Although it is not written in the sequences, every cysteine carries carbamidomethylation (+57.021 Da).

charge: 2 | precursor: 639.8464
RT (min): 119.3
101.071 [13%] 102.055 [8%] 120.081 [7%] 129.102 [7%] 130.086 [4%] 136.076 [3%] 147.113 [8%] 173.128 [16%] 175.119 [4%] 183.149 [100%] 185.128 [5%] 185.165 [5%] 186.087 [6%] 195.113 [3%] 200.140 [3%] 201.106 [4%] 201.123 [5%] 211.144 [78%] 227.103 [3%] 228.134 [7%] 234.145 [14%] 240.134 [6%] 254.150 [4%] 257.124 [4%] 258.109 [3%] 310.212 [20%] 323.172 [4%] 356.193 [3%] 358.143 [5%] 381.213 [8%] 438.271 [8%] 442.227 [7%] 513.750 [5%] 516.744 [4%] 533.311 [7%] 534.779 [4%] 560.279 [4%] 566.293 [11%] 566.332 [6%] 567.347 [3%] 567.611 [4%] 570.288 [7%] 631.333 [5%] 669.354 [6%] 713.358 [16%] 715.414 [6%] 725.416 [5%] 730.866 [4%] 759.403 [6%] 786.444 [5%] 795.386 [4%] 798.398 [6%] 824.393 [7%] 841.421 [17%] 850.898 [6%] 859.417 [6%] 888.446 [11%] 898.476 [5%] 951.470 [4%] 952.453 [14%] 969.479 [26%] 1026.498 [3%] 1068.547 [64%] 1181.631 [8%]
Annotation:
- y1 +K, 147.113
- y2 +S, 234.145
- y3 +F, 381.213
- y5 +GQ, 566.293
- y6 +F, 713.358
- y7 +Q, 841.421
- y8 +Q, 969.479
- y9 +V, 1068.547
- y9(2+), 534.779
- y10 +I, 1181.631
- b2 +PI, 211.144
- b3 +V, 310.212
- b4 +Q, 438.271
- b5 +Q, 566.332
- b8 +FGQ, 898.476
- y1-H2O, 129.102
- y1-NH3, 130.086
- y7-NH3, 824.393
- y8-H2O, 951.470
- y8-NH3, 952.453
- a2, 183.149
- precursor-NH3(2+), 631.333
- internal-GQ, 186.087
- internal-VQ-CO, 200.140
- internal-VQ, 228.134
- internal-QQ, 257.124
- internal-VQQ, 356.193
- immonium Q, 101.071
- immonium F, 120.081
Best match: PIVQQFGQFSK, secure
Modifications: none; Chemical formula: C60H91N15O16; Monoisotopic mass: 1277.6768 Da; Matched intensity: 72%; Cleavages seen: 9 of 10; Taxon: Homo sapiens; Measured neutral mass: 1277.678 Da; Order not fixed by the main ion series: G7-Q8

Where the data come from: Species: Homo sapiens. The sample: material: cells; strain: 143B.TK- and its rho0 derivative (mixed); method: SILAC labelling, Q Exactive; silac mix: rho0 cells versus parental 143B.TK- cells. Fragmentation method: HCD.